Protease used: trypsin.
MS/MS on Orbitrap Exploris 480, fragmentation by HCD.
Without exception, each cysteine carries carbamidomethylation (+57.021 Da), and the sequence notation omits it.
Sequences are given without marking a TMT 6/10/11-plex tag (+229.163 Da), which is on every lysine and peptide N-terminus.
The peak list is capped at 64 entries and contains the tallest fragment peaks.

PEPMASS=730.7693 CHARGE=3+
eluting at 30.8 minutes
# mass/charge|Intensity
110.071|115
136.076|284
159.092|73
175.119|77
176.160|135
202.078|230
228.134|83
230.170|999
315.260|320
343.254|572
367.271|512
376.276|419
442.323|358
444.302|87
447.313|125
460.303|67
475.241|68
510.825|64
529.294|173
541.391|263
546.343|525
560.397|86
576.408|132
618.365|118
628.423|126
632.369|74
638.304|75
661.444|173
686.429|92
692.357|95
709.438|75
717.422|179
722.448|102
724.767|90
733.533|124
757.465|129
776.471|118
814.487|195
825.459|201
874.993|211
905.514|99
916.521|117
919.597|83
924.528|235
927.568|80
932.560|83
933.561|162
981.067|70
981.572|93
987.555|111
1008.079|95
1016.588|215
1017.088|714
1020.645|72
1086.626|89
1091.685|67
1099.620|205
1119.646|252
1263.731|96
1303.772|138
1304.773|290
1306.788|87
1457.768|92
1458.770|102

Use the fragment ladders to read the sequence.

With m/z 730.7693 and charge 3+, the precursor has a neutral mass of 2189.286 Da.

The y-ion series, read from the C-terminus, with a start of 19.018 (water plus a proton):
y1 376.276: +357.258 = K(+229.16)
y2 733.533: +357.257 = K(+229.16)
y? 919.597: +186.064 = a gap that may be W, or A + D, or E + G (this step gives no order)
y? 1020.645: +101.048 = T
y? 1091.685: +71.040 = A
y? 1263.731: +172.046 = a gap that may be D + G (this step gives no order)
Subtract the last y ion from the whole peptide (MH+): 926.56 = an unresolved gap

b series, N-terminal residue first, counted from a proton (1.007):
b1 343.254: +342.247 = L/I with the terminal +229.16
b2 442.323: +99.069 = V
b3 541.391: +99.068 = V
b4 628.423: +87.032 = S
b5 757.465: +129.042 = perhaps E
b6 814.487: +57.022 = G
b7 927.568: +113.081 = L/I
b9 1099.620: +172.052 = a gap that may be D + G (this step gives no order)
b? 1457.768: +358.148 = an unresolved gap
Step from the final b ion to the whole peptide (MH+ - H2O): 714.51 = perhaps K(+229.16) + K(+229.16)

Together the steps give LVVS[129.042]GL[172.052]AT[186.064]KK, with each open stretch written as its mass. Mass does not tell L from I, so L stands for either.

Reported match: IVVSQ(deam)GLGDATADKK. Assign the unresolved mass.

- Q(deam): calculated 129.043, observed 129.042
- GD: calculated 172.048, observed 172.052
- AD: calculated 186.064, observed 186.064
Total: 2189.288 Da calculated, 2189.286 Da from the precursor.

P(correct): 0.99
Annotation:
228.134  int(GLG)
230.170  intact tag
315.260  a1
343.254  b1
367.271  y2²⁺
376.276  y1
442.323  b2
460.303  y4²⁺
510.825  y5²⁺
541.391  b3
546.343  y6²⁺
628.423  b4
632.369  y8²⁺
717.422  y10²⁺
724.767  parent-H2O³⁺
733.533  y2
757.465  b5
814.487  b6
825.459  y12²⁺
874.993  y13²⁺
919.597  y4
924.528  y14²⁺
927.568  b7
1020.645  y5
1091.685  y6
1099.620  b9
1263.731  y8
1457.768  b13
1458.770  b13 iso1